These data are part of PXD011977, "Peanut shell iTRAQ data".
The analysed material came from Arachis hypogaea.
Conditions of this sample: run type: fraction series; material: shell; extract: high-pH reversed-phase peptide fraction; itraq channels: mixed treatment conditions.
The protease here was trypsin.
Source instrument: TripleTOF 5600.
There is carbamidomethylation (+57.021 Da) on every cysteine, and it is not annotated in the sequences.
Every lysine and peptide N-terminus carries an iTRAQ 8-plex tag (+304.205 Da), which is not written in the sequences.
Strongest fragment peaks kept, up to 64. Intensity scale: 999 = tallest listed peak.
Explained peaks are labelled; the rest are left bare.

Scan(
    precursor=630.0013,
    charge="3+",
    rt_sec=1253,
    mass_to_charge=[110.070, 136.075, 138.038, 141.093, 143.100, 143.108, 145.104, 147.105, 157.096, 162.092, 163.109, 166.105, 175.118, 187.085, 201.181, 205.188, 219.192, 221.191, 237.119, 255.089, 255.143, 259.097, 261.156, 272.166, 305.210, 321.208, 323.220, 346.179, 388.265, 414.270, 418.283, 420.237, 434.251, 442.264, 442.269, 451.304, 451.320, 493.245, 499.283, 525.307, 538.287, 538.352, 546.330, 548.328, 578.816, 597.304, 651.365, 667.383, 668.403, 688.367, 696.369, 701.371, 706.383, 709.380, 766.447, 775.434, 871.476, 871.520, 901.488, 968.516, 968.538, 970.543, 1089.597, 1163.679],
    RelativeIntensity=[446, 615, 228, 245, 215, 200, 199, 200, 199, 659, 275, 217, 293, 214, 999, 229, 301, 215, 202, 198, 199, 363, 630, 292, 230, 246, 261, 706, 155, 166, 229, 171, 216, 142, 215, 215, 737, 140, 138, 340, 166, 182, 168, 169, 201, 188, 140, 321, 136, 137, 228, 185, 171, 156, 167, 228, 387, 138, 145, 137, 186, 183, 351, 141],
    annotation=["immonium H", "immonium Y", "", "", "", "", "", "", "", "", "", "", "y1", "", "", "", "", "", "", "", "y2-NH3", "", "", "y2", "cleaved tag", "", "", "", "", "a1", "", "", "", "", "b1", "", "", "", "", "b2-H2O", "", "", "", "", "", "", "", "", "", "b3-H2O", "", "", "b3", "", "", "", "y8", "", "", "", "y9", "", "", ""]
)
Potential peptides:
#1 HTYITPPGQGFLPR | 0.90
Mods: only the fixed ones
Formula: C81[13C]7H134N23[15N]O22
Monoisotopic mass: 1887.0310 Da
Mass error: -25.9 ppm
Backbone bonds with an ion: 6 of 13
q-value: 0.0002
Protein match: N(6)-L-threonylcarbamoyladenine synthase (Ahy_A03g014794, A0A445DYX2)
Species: Arachis hypogaea